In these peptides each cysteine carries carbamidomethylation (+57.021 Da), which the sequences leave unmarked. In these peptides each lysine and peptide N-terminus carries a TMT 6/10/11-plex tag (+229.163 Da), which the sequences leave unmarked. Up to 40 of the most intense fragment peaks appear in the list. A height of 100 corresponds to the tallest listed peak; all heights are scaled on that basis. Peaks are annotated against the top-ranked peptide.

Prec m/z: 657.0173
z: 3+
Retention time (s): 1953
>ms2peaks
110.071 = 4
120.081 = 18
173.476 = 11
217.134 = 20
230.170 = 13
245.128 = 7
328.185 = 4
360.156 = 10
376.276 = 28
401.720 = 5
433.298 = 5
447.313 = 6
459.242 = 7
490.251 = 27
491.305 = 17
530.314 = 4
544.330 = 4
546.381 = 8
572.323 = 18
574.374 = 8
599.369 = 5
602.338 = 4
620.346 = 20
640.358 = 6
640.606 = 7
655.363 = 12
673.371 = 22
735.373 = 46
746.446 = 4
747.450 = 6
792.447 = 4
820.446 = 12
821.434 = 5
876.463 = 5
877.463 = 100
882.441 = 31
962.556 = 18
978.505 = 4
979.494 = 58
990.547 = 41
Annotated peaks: 376.276 -> y1 +K | 491.305 -> y2 +D | 620.346 -> y3 +E | 735.373 -> y4 +D | 882.441 -> y5 +F | 979.494 -> y6 +P | 490.251 -> y6^2 | 459.242 -> b2 +DN | 572.323 -> b3 +I | 673.371 -> b4 +T | 820.446 -> b5 +F | 877.463 -> b6 +G | 990.547 -> b7 +L | 602.338 -> y3-H2O | 655.363 -> b4-H2O | 544.330 -> a3 | 792.447 -> a5 | 962.556 -> a7 | 217.134 -> PF-CO internal | 245.128 -> PF internal | 360.156 -> PFD internal | 120.081 -> imm. F | 230.170 -> intact tag
Best candidate: DNITFGLPFDEDK, high, 99%
Chemical formula: C84[13C]8H139N17[15N]2O28
Theoretical neutral mass: 1968.0246 Da
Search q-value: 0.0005
Protein: Putative ABC transporter (CrMRP2, Q50JT7)
Species: Chlamydomonas reinhardtii
Precursor neutral mass: 1968.030 Da
Order not shown by the fragments: D1-N2

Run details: Species of origin: Chlamydomonas reinhardtii. The digestion used trypsin. Run on Orbitrap Fusion, fragmented with HCD.